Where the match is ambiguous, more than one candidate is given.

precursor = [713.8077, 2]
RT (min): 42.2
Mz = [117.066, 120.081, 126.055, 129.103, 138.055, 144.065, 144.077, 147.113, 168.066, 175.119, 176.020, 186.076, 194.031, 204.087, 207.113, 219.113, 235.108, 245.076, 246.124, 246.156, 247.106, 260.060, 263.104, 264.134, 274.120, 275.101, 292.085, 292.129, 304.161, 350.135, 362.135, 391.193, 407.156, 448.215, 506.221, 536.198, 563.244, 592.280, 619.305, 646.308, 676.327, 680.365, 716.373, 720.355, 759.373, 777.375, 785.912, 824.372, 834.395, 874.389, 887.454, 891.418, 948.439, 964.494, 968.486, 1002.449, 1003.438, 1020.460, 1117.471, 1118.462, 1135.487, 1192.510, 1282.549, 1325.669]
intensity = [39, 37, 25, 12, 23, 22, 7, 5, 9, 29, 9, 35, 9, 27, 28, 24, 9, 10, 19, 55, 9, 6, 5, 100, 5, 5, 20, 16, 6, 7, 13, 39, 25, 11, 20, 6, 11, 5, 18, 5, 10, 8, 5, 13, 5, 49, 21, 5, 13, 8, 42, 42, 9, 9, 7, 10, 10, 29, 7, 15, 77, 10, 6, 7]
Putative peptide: (+57.02)-SFDENGTIDSER (leaning)
Neutral mass: 1425.601 Da
Interpreted peaks:
  117.07 a1
  120.08 immonium F
  175.12 y1
  235.11 int. FD-28
  245.08 int. DE
  263.10 int. FD
  264.13 a2
  274.12 b2-18
  292.13 b2
  304.16 y2
  391.19 y3
  407.16 b3
  506.22 y4
  536.20 b4
  619.31 y5
  720.36 y6
  777.38 y7
  874.39 y8-17
  891.42 y8
  1002.45 y9-18
  1003.44 y9-17
  1020.46 y9
  1117.47 y10-18
  1118.46 y10-17
  1135.49 y10
  1282.55 y11

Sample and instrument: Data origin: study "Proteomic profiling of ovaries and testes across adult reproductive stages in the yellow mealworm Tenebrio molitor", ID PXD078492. The sample was sourced from Tenebrio molitor. Sample conditions: material: ovary; time: 1 days post-eclosion. Cleavage enzyme: trypsin. Mass spectrometer: Q Exactive HF. Fragmentation method: HCD.